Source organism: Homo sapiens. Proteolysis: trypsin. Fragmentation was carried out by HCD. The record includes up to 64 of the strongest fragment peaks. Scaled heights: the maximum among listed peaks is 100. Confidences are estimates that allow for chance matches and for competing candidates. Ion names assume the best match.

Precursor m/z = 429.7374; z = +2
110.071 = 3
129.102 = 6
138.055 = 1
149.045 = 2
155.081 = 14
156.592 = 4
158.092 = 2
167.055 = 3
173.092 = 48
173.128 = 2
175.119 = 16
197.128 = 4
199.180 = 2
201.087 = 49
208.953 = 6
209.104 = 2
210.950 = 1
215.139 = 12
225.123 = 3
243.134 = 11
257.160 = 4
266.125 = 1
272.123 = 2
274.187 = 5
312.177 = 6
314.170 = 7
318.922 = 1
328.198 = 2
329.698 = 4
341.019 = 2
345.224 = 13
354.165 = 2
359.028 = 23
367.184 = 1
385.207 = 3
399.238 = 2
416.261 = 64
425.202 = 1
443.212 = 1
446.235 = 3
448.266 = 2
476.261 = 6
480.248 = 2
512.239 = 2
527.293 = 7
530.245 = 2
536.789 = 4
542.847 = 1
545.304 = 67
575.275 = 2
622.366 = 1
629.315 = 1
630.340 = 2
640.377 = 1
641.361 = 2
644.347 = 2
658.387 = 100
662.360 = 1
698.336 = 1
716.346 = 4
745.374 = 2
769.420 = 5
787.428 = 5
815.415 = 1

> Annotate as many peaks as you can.
mz,ion
175.119,y1+ +R
274.187,y2+ +V
345.224,y3+ +A
416.261,y4+ +A
545.304,y5+ +E
658.387,y6+ +L
329.698,y6++
787.428,y7+ +E
201.087,b2+ +AE
314.170,b3+ +L
443.212,b4+ +E
158.092,y1-NH3+
257.160,y2-NH3+
328.198,y3-NH3+
399.238,y4-NH3+
527.293,y5-H2O+
640.377,y6-H2O+
641.361,y6-NH3+
769.420,y7-H2O+
425.202,b4-H2O+
173.092,a2+
215.139,int(EL-CO)
225.123,int(EL-H2O)
243.134,int(EL)
272.123,int(EAA)
385.207,int(LEAA)

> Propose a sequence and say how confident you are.
AELEAAVR, probability 99%

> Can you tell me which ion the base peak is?
At m/z 658.387 the ion is y6+, which denotes the last 6 residues (LEAAVR), charge 1+.

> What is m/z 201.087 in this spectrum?
m/z 201.087: b2+, the first 2 residues (AE), charge 1+.